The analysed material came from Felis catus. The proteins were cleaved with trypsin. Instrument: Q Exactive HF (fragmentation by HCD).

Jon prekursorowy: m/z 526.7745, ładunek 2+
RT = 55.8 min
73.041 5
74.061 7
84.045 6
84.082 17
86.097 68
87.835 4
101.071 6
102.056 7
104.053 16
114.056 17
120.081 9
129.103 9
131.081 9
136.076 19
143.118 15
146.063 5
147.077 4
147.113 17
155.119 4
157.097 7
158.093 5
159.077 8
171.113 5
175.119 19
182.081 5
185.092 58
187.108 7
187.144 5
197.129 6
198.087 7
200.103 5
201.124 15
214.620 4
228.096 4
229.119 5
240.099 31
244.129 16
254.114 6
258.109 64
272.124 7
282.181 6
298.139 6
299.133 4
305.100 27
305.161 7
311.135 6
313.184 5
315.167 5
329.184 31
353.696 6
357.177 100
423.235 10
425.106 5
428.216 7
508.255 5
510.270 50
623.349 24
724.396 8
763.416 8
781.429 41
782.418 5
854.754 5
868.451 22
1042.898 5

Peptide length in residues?
Peptide length = 10 residues.

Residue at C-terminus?
The residue is arginine (R).

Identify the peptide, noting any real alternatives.
[Acetyl]-AASGTLSTFR [confident, 99%]

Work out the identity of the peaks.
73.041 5 [?]
74.061 7 [imm. T]
84.045 6 [?]
84.082 17 [?]
86.097 68 [imm. L/I]
87.835 4 [?]
101.071 6 [?]
102.056 7 [?]
104.053 16 [?]
114.056 17 [b1]
120.081 9 [imm. F]
129.103 9 [?]
131.081 9 [int. AS-CO]
136.076 19 [?]
143.118 15 [?]
146.063 5 [?]
147.077 4 [?]
147.113 17 [?]
155.119 4 [?]
157.097 7 [a2]
158.093 5 [y1-NH3]
159.077 8 [int. AS]
171.113 5 [?]
175.119 19 [y1]
182.081 5 [?]
185.092 58 [b2]
187.108 7 [?]
187.144 5 [?]
197.129 6 [?]
198.087 7 [?]
200.103 5 [?]
201.124 15 [int. LS]
214.620 4 [?]
228.096 4 [?]
229.119 5 [?]
240.099 31 [?]
244.129 16 [a3]
254.114 6 [b3-H2O]
258.109 64 [?]
272.124 7 [b3]
282.181 6 [?]
298.139 6 [?]
299.133 4 [?]
305.100 27 [?]
305.161 7 [y2-NH3]
311.135 6 [b4-H2O]
313.184 5 [?]
315.167 5 [?]
329.184 31 [?]
353.696 6 [y6-H2O²⁺]
357.177 100 [?]
423.235 10 [y3]
425.106 5 [?]
428.216 7 [?]
508.255 5 [?]
510.270 50 [y4]
623.349 24 [y5]
724.396 8 [y6]
763.416 8 [y7-H2O]
781.429 41 [y7]
782.418 5 [?]
854.754 5 [?]
868.451 22 [y8]
1042.898 5 [?]

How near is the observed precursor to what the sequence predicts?
The m/z calculates to 526.7722, so the error is +4.4 ppm.